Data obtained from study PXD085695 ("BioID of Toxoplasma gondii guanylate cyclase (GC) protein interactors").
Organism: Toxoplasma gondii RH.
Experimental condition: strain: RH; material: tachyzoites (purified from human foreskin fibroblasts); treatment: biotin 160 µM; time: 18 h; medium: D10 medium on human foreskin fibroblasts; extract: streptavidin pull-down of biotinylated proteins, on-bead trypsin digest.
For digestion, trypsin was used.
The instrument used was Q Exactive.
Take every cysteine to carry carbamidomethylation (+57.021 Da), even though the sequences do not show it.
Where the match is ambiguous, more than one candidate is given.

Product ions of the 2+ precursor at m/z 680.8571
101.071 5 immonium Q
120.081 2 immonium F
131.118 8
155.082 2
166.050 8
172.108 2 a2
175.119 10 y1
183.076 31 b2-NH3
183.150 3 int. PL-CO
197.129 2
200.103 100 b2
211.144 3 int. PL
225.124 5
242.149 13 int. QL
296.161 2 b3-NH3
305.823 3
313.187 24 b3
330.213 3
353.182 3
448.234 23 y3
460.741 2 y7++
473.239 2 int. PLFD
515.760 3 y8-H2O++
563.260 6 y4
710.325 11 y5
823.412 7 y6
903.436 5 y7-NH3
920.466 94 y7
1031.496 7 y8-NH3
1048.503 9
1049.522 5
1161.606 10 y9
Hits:
1) AQLQPLFDCLR	99%
Monoisotopic mass: 1359.6969 Da | Precursor error: +2.0 ppm | Share of listed intensity explained: 89% | Backbone bonds with an ion: 8 of 10 | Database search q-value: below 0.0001 | Source protein: Acetyl-coA carboxylase (BN1205_071180, V4YZX5) | Protein positions: 1214-1224 | Order not shown by the fragments: A1-Q2, C9-L10